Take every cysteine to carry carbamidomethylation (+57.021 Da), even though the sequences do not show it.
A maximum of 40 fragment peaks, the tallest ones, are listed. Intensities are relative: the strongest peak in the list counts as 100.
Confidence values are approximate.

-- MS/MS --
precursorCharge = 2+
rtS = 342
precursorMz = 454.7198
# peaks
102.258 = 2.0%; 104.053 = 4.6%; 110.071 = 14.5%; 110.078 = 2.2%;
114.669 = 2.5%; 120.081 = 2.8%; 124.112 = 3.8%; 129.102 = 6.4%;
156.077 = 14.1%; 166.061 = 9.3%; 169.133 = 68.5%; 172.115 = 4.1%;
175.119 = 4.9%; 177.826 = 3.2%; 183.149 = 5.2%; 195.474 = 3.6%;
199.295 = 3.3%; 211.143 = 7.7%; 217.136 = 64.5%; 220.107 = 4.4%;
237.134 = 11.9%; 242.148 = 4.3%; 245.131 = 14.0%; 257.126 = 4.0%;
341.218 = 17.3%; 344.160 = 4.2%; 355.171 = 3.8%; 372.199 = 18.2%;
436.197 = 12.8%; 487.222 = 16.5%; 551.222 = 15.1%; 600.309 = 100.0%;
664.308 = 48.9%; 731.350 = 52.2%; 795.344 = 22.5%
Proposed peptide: IMLDNM(ox)R (confident)
Formula: C36H65N11O12S2
Precursor mass error: -0.6 ppm
Backbone bonds with an ion: 5 of 6
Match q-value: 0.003
Precursor neutral mass: 907.425 Da
Order not shown by the fragments: N5-M6
Explained peaks: y(5)-CH4SO (600.31); a(2) (217.14); y(6)-CH4SO (731.35); y(5) (664.31); y(6) (795.34); y(3)-CH4SO (372.20); y(4)-CH4SO (487.22); y(4) (551.22); b(2) (245.13); y(3) (436.20); y(1) (175.12); imm. M (104.05)

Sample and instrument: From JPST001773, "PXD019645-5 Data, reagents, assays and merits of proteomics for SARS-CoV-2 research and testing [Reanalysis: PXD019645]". Digestion: trypsin. Spectrometer: Orbitrap Fusion Lumos.